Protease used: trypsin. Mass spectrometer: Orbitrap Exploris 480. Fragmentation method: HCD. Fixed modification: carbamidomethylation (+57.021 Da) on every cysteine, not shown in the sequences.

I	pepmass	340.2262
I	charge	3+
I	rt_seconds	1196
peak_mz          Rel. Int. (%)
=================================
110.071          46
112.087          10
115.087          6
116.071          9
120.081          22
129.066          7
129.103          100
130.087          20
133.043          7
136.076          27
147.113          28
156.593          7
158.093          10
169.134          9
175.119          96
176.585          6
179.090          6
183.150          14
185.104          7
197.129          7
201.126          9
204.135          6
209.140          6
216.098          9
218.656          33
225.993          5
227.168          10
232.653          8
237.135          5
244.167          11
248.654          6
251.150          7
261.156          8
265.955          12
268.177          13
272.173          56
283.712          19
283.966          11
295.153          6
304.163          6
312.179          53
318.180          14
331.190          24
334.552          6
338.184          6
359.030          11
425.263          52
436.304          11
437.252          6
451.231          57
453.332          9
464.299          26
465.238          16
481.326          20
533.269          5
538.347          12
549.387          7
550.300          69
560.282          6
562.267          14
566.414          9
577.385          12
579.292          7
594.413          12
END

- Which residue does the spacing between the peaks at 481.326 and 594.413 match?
  The residue mass of leucine or isoleucine (L/I) is 113.084, which matches the gap of 113.087.

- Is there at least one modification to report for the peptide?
  No, there is none to report.

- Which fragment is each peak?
  imm. H (110.071); imm. R-17 (112.087); y2^2 (156.593); y1-17 (158.093); y1 (175.119); b4-17^2 (232.653); b2-17 (268.177); y2-17 (295.153); y2 (312.179); p-17^3 (334.552); y3 (425.263); a4 (453.332); b4-17 (464.299); b4 (481.326); y4 (538.347); a5 (566.414); b5-17 (577.385); b5 (594.413)

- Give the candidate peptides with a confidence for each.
  KRPVIIHR
Match probability: 99%